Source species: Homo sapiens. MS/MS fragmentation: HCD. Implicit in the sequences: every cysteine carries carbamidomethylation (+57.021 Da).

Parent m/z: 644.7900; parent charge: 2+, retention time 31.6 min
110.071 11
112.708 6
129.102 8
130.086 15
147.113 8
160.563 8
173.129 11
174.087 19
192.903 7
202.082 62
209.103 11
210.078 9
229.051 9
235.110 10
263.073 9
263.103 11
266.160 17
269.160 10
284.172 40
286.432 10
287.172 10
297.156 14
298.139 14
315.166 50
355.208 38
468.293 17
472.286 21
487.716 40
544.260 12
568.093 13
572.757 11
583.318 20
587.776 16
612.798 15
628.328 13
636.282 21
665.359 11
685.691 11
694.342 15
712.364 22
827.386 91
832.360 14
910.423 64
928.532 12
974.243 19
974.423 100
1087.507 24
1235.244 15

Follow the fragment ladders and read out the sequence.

With a charge of 2+, the precursor at m/z 644.7900 amounts to 1287.565 Da as a neutral molecule.

The y series is read from the C-terminus and starts from water plus a proton (19.018):
y1 147.113: +128.095 = K
y2 284.172: +137.059 = H
y3 355.208: +71.036 = A
y4 468.293: +113.085 = L/I
y5 583.318: +115.025 = D
y6 712.364: +129.046 = E
y7 827.386: +115.022 = D
y8 974.423: +147.037 = M(+15.99)
y9 1087.507: +113.084 = L/I
Delta (MH+ - last y): 201.07 = maybe N + S; order not shown

From a start of one proton (1.007), the b ions read from the N-terminal end:
b2 202.082: +201.075 = maybe N + S; order not shown
b3 315.166: +113.084 = L/I

Partial sequence: (201.075 Da)LM[Oxidation]DEDLAHK. Mass does not tell L from I, so L stands for either.

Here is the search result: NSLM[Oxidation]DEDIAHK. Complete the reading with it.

The gap of 201.075 is NS, calculated 201.075.
Whole peptide: calculated 1287.577 Da, measured 1287.565.

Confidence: very likely, 90%
Peak annotations: 147.113 (y1), 284.172 (y2), 355.208 (y3), 468.293 (y4), 583.318 (y5), 712.364 (y6), 827.386 (y7), 974.423 (y8), 487.716 (y8^2), 1087.507 (y9), 544.260 (y9^2), 587.776 (y10^2), 202.082 (b2), 315.166 (b3), 129.102 (y1-H2O), 130.086 (y1-NH3), 266.160 (y2-H2O), 910.423 (y8-CH4SO), 297.156 (b3-H2O), 298.139 (b3-NH3), 174.087 (a2), 287.172 (a3), 612.798 (parent-CH4SO^2), 636.282 (parent-NH3^2), 209.103 (AH internal), 110.071 (immonium H)